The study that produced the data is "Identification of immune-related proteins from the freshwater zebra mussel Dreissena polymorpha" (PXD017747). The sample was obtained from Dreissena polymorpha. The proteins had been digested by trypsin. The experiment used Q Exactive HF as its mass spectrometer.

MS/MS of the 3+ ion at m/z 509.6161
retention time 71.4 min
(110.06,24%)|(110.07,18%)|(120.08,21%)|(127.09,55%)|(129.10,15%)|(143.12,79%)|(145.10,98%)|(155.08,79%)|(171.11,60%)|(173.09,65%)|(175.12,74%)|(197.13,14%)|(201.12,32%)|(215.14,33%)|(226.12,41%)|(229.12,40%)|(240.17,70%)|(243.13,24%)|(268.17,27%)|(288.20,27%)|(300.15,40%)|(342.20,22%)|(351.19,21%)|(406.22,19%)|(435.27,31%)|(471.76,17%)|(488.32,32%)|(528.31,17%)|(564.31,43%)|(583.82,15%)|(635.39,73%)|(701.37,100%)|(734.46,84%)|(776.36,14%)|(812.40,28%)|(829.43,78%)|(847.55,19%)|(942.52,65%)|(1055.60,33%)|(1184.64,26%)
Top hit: ATAVELLQHEFIR, 99%
Molecular formula: C69H111N19O20
Error: +0.8 ppm
Explained intensity: 75%
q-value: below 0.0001
Assigned peaks: y5 = 701.37, a2 = 145.10, b2-18 = 155.08, internal AV-28 = 143.12, y6 = 829.43, y1 = 175.12, y7 = 942.52, b2 = 173.09, internal AV = 171.11, y4 = 564.31, b3-18 = 226.12, internal AVE = 300.15, internal VE = 229.12, y8 = 1055.60, internal EL-28 = 215.14, internal VE-28 = 201.12, y3 = 435.27, y6-17 = 812.40, y2 = 288.20, y9 = 1184.64, internal EL = 243.13, internal VEL = 342.20, immonium F = 120.08, y5^2+ = 351.19, y6-18^2+ = 406.22, immonium H = 110.07, y8^2+ = 528.31, y7^2+ = 471.76, y9-18^2+ = 583.82